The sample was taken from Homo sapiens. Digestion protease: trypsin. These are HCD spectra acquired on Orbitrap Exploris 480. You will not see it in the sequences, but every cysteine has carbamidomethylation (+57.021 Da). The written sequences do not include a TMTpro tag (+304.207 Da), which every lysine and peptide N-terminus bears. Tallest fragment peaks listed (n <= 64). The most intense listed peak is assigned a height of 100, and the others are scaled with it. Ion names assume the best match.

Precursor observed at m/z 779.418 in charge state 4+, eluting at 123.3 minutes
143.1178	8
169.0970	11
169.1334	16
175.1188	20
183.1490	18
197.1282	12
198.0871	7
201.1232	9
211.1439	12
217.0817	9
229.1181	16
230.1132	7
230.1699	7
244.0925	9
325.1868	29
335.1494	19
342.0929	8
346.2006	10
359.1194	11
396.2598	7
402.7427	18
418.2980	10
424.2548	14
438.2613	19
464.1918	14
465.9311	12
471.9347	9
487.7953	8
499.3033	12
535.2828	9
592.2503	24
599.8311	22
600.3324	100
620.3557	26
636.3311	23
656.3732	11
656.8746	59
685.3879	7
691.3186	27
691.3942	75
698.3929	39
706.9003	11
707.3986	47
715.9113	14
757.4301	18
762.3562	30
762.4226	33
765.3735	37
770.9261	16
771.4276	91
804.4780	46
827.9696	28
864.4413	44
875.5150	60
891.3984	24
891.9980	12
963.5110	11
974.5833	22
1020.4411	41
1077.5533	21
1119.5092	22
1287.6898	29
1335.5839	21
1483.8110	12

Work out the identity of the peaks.
  691.3942 b4
  875.5150 b6
  804.4780 b5
  864.4413 y8
  765.3735 y7
  325.1868 int(PLN)
  1287.6898 y12
  620.3557 b3
  636.3311 y6
  974.5833 b7
  1077.5533 y10
  175.1188 y1
  424.2548 int(VPLN)
  1483.8110 y14
  359.1194 int(DDQ)
  963.5110 y9
  418.2980 b1
  535.2828 y5

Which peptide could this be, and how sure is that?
{"LSDALAVEDDQVAPVPLNVVETSSSVR": "confident, 99%"}
Probably co-isolated: KMESDLTQLQSEVEEAVQECR, charge 4, m/z 780.15; its peaks: y2 335.1494, y3 464.1918, y4 592.2503, y5 691.3186, y6 762.3562, y7 891.3984, y8 1020.4411, y9 1119.5092, y11 1335.5839